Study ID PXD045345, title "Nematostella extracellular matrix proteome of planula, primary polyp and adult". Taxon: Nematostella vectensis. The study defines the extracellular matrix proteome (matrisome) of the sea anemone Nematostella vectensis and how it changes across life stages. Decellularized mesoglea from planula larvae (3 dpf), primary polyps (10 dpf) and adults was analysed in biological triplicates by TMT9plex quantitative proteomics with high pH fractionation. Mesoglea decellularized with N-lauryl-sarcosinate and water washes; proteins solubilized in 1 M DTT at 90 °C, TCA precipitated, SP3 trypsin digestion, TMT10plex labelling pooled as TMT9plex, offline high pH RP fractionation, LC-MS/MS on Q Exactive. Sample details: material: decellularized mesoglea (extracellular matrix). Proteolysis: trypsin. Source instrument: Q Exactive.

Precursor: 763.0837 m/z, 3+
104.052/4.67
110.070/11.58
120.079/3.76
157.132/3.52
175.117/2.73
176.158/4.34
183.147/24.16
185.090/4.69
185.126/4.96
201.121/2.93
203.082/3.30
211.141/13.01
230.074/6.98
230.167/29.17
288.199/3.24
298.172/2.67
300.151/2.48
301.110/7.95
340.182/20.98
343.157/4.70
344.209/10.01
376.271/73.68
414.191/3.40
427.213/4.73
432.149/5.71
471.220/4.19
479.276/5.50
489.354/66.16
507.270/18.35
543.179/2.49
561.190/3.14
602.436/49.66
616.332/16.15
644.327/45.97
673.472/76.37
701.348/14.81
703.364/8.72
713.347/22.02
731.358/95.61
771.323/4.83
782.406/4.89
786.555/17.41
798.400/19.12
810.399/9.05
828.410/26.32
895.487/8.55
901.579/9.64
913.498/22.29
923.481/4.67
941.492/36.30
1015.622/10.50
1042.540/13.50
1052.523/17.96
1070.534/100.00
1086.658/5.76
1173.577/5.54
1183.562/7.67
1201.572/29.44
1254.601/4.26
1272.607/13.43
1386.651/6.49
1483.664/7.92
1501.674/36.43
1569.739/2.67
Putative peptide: [+229.1629]-NYHSPIEMANDIALLK[+229.1629], 99%
Formula: C97[13C]8H169N23[15N]2O29S; Calculated monoisotopic mass: 2286.2448 Da; Intensity explained: 93%; Bond coverage: 15 of 15; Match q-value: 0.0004; Organism: Nematostella vectensis; Precursor neutral mass: 2286.229 Da; Stretches of unproven order: none
Ion assignments: 104.052 imm(M) | 110.070 imm(H) | 157.132 internal-IA-CO | 183.147 internal-PI-CO | 185.090 internal-SP | 185.126 internal-IA | 203.082 internal-MA | 211.141 internal-PI | 230.074 internal-ND | 230.167 intact tag | 298.172 internal-SPI | 300.151 internal-DIA | 301.110 internal-AND | 340.182 internal-PIE | 343.157 internal-NDI | 344.209 b1 | 376.271 y1 | 414.191 internal-ANDI | 427.213 internal-SPIE | 432.149 internal-MAND | 471.220 internal-PIEM | 479.276 a2 | 489.354 y2 | 507.270 b2 | 602.436 y3 | 616.332 a3 | 644.327 b3 | 673.472 y4 | 703.364 a4 | 713.347 b4-H2O | 731.358 b4 | 786.555 y5 | 810.399 b5-H2O | 828.410 b5 | 901.579 y6 | 913.498 a6 | 923.481 b6-H2O | 941.492 b6 | 1015.622 y7 | 1042.540 a7 | 1052.523 b7-H2O | 1070.534 b7 | 1086.658 y8 | 1173.577 a8 | 1183.562 b8-H2O | 1201.572 b8 | 1254.601 b9-H2O | 1272.607 b9 | 1386.651 b10 | 1483.664 b11-H2O | 1501.674 b11